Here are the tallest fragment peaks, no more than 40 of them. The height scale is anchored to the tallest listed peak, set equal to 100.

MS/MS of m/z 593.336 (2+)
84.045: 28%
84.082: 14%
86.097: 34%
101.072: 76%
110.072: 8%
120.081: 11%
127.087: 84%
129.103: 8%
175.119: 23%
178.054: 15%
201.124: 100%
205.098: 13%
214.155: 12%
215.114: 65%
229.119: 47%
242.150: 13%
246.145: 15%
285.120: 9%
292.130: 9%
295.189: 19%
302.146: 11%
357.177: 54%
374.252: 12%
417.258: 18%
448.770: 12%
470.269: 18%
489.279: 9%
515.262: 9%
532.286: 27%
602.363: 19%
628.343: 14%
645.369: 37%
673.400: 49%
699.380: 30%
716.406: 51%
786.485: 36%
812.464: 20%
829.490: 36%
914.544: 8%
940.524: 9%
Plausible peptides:
* DLQLALDK[Carbamyl]AR, more likely than not, 70%
* anything else, less likely, 30%
Assigned peaks: imm. Q-NH3 84.045 | imm. L/I 86.097 | imm. Q 101.072 | y1 175.119 | a2 201.124 | int. LQ-CO 214.155 | b2 229.119 | int. LQ 242.150 | b3 357.177 | y3 417.258 | y4-NH3 515.262 | y4 532.286 | y5-NH3 628.343 | y5 645.369 | y6-NH3 699.380 | y6 716.406 | y7-NH3 812.464 | y7 829.490

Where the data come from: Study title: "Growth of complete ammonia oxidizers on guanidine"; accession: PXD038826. Organism(s): Candidatus Nitrospira inopinata. Enzyme: trypsin. These are HCD spectra acquired on Q Exactive HF.